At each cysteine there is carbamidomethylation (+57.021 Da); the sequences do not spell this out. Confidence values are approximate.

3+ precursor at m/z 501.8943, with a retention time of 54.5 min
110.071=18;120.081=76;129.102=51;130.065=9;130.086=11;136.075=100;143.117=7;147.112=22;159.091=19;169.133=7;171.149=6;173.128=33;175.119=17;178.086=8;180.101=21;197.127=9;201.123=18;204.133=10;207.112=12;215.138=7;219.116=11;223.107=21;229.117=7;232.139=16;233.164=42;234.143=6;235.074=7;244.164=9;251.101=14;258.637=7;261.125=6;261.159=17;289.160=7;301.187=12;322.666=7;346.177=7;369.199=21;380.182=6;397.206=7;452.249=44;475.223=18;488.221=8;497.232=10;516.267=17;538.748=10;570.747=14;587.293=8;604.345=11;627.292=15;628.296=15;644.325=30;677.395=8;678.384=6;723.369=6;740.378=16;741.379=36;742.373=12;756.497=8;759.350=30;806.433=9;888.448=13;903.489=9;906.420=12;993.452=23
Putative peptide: YSIM(ox)SFDGAFHGR
Certainty: 99%
Other possibilities: nothing close
Modifications: oxidation on M4 | Chemical formula: C67H94N18O20S | Monoisotopic mass: 1502.6612 Da | Intensity explained: 50% | Backbone bonds with an ion: 10 of 12 | Order not fixed by the main ion series: Y1-S2, G8-A9
Interpreted peaks: 110.071 -> imm(H), 120.081 -> imm(F), 136.075 -> imm(Y), 173.128 -> SI-CO internal, 175.119 -> y1, 201.123 -> SI internal, 223.107 -> a2, 232.139 -> y2, 235.074 -> M(ox)S internal, 251.101 -> b2, 258.637 -> y4++, 261.125 -> IM(ox) internal, 322.666 -> y6++, 346.177 -> b3-H2O, 369.199 -> y3, 380.182 -> y7++, 488.221 -> y9-H2O++, 497.232 -> y9++, 516.267 -> y4, 538.748 -> y10-CH4SO++, 570.747 -> y10++, 627.292 -> y11++, 644.325 -> y6, 759.350 -> y7, 906.420 -> y8, 993.452 -> y9

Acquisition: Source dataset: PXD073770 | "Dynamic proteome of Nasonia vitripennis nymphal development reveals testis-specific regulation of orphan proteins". The specimen is from Nasonia vitripennis. The proteins had been digested by trypsin. Data were collected on Q Exactive HF.